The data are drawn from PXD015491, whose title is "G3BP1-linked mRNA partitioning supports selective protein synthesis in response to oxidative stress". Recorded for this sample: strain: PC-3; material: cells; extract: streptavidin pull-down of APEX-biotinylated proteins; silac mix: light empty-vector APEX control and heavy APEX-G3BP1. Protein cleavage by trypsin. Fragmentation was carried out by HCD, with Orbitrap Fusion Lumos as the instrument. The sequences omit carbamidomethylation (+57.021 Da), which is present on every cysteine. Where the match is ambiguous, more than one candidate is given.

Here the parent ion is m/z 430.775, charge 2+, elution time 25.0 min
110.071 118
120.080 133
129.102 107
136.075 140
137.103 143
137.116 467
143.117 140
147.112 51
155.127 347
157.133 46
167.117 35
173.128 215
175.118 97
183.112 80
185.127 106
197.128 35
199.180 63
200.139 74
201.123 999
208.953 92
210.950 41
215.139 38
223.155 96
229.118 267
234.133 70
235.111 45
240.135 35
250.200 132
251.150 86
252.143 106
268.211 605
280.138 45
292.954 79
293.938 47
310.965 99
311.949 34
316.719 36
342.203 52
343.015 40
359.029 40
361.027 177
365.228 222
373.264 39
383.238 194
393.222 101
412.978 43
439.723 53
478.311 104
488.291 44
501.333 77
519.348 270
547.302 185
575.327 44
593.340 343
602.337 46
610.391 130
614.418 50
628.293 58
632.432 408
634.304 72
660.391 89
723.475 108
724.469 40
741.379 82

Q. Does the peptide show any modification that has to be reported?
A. Yes, the peptide is modified: a heavy SILAC label on K4 and a heavy SILAC label on K7.

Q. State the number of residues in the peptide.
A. The peptide has 7 residues.

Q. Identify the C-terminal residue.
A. K (lysine).

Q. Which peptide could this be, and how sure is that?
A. DLIK(+8)DLK(+8)
Est. probability: 99%
Lower-ranked matches: none in contention

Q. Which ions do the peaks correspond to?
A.
201.12 → a2+
268.21 → y2+
137.12 → y1-H2O+
632.43 → y5+
155.13 → y1+
593.34 → b5+
519.35 → y4+
229.12 → b2+
365.23 → y3-H2O+
383.24 → y3+
250.20 → y2-H2O+
252.14 → K(+8)D internal
478.31 → b4+
501.33 → y4-H2O+
342.20 → b3+
614.42 → y5-H2O+
575.33 → b5-H2O+
373.26 → y6++
316.72 → y5++

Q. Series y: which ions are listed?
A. y1, y2, y3, y4, y5 and y6.

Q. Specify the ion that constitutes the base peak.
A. m/z 201.123 is a2+: the first 2 residues (DL), charge 1+, minus CO.